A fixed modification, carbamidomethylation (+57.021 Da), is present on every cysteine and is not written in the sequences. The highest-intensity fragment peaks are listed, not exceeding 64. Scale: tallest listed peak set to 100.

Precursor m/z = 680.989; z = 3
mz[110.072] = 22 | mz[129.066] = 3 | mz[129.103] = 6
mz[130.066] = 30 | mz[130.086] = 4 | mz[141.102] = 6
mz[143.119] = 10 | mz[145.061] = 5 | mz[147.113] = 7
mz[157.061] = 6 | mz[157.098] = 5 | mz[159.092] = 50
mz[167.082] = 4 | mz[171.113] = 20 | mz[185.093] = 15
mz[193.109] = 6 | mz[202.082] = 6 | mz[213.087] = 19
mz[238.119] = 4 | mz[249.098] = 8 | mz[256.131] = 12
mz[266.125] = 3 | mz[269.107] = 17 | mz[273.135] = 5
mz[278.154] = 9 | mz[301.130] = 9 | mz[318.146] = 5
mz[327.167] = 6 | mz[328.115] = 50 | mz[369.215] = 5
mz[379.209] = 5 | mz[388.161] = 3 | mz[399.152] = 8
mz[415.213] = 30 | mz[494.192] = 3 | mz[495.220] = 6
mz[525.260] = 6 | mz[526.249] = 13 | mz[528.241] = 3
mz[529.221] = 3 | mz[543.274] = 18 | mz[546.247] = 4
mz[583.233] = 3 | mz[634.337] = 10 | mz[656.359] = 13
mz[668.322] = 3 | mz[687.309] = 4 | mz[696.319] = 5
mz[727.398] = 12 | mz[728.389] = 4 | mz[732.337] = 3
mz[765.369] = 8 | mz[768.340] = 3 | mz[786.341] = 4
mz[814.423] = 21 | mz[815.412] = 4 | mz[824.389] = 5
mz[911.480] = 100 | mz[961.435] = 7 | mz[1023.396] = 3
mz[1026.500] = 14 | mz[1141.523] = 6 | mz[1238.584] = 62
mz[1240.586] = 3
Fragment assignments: imm H (110.072); y1-H2O (129.103); y1-NH3 (130.086); a2 (143.119); internal GS (145.061); y1 (147.113); internal PS-CO (157.098); imm W (159.092); internal PS-H2O (167.082); b2 (171.113); internal PS (185.093); internal SN (202.082); internal PD (213.087); internal PSA-H2O (238.119); internal PSA (256.131); internal QH (266.125); internal HM (269.107); internal NW-CO (273.135); y2 (278.154); internal NW (301.130); b4-H2O (327.167); internal PDD (328.115); internal PSAI (369.215); internal IQH (379.209); internal SNW (388.161); internal APDD (399.152); y3 (415.213); y4-H2O (525.260); y4-NH3 (526.249); b6-H2O (528.241); b6-NH3 (529.221); y4 (543.274); b6 (546.247); internal PDDPSA (583.233); y5 (656.359); y6 (727.398); b7 (732.337); b8-NH3 (786.341); y7 (814.423); y8 (911.480); y9 (1026.500); y10 (1141.523); y11 (1238.584)
Best candidate: LGSSSNWAPDDPSAIQHMK
Estimated probability: 99%
Elemental formula: C87H133N25O30S
Theoretical neutral mass: 2039.9371 Da
Explained intensity: 83%
Measured neutral mass: 2039.945 Da
Order not fixed by the main ion series: L1-G2, S3-N6

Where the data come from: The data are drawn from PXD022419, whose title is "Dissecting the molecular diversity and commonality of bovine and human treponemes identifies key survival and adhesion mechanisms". Sample details: material: cell pellet. The peptides result from digestion with trypsin. Run on Q Exactive.